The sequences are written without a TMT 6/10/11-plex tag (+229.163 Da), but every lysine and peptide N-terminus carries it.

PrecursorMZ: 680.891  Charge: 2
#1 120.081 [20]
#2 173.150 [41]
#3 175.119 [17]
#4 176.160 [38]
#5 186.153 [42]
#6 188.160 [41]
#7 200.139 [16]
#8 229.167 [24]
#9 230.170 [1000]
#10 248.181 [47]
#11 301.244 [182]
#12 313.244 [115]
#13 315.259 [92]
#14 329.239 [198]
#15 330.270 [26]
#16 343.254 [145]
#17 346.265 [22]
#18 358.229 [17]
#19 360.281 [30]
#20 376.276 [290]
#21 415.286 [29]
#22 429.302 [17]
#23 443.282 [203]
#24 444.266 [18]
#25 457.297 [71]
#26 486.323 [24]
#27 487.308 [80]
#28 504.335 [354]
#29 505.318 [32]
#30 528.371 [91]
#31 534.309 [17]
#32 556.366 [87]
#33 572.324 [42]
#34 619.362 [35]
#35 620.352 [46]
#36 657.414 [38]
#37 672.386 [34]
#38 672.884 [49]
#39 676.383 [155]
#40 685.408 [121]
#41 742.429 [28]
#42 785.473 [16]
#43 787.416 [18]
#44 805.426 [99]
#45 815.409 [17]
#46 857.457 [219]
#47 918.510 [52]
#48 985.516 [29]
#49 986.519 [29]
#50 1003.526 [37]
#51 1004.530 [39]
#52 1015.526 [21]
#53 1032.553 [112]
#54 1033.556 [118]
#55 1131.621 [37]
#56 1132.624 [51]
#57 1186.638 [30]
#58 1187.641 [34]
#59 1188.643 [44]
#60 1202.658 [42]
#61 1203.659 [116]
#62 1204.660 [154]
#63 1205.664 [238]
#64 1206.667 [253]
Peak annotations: intact tag 230.170 | a1 301.244 | b1 329.239 | y1 376.276 | a2 415.286 | b2 443.282 | y2-H2O 486.323 | y2-NH3 487.308 | y2 504.335 | a3 528.371 | b3 556.366 | y3 619.362 | a4 657.414 | precursor-NH3²⁺ 672.386 | precursor-NH3²⁺ 13C 672.884 | y4 676.383 | b4 685.408 | b5 742.429 | y5-H2O 787.416 | y5 805.426 | b6 857.457 | y6 918.510 | b7 985.516 | b7 13C 986.519 | y7-NH3 1015.526 | y7 1032.553 | y7 13C 1033.556
Plausible peptides:
1. VNLEGDQK: highly likely
PTMs: only the fixed ones | Theoretical neutral mass: 1359.7764 Da | Bonds covered: 7 of 7 | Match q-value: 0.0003 | Taxon: Drosophila melanogaster | Observed mass: 1359.767 Da

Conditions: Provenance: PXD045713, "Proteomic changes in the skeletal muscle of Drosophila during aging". Sample organism: Drosophila melanogaster. The study asks how the skeletal muscle proteome of Drosophila changes with age, as part of work on the ubiquitin-conjugating enzyme UBE2D/eff in proteostasis. Thoraces from young (1-week) and old (8-week) male w1118 flies (5 biological replicates each) were TMT-labelled, pooled and fractionated, so every run holds all samples. Sample conditions: run type: fraction series; strain: w1118; material: thorax (skeletal muscle), male; mixed conditions: age 1 week and 8 weeks; fraction: 13. The enzyme used for digestion was trypsin. The instrument was Orbitrap Fusion, and the fragmentation method was HCD.